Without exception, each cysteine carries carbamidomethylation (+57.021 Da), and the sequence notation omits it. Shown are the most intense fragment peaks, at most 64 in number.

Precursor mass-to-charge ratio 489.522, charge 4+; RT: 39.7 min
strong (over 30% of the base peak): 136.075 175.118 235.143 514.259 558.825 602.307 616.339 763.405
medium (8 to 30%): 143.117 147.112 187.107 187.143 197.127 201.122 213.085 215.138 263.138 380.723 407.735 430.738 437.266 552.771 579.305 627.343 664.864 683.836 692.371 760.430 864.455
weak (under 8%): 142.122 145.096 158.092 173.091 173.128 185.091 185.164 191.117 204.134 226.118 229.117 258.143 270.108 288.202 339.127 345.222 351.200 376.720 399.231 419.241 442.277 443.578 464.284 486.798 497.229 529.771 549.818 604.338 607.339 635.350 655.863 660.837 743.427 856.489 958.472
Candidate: RIEDIPDGSVIGTASLRR
Reliability: secure
Competing matches: -
Modifications: none | Molecular formula: C82H143N27O28 | Theoretical neutral mass: 1954.0596 Da | Explained intensity: 47% | Cleavages seen: 10 of 17 | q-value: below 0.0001 | Source protein: Porphobilinogen deaminase, chloroplastic (PTTT1_LOCUS54484, A0A8J9TGU4) | Residues: 124-141 | Protein's organism: Phaeodactylum tricornutum | Precursor neutral mass: 1954.059 Da
Matched peaks:
y1: 175.118
y6+++: 235.143
y7++: 380.723
y8++: 437.266
y9++: 486.798
y11++: 558.825
y12++: 616.339
y13++: 664.864
y13+++: 443.578
b3: 399.231
b4: 514.259
b5: 627.343
y1-NH3: 158.092
y8-NH3: 856.489
y11-H2O++: 549.818
y13-H2O++: 655.863
b3-H2O++: 191.117
b4-NH3: 497.229
TA-CO internal: 145.096
TA internal: 173.091
SL-CO internal: 173.128
PD-CO internal: 185.091
SV internal: 187.107
SL internal: 201.122
PD internal: 213.085
DI internal: 229.117
PDG internal: 270.108

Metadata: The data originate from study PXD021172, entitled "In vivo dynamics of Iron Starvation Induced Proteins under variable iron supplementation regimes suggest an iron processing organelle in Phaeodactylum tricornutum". The sample material stems from Phaeodactylum tricornutum. Proteolysis was carried out with trypsin. The mass spectrometer used for acquisition was Q Exactive Plus.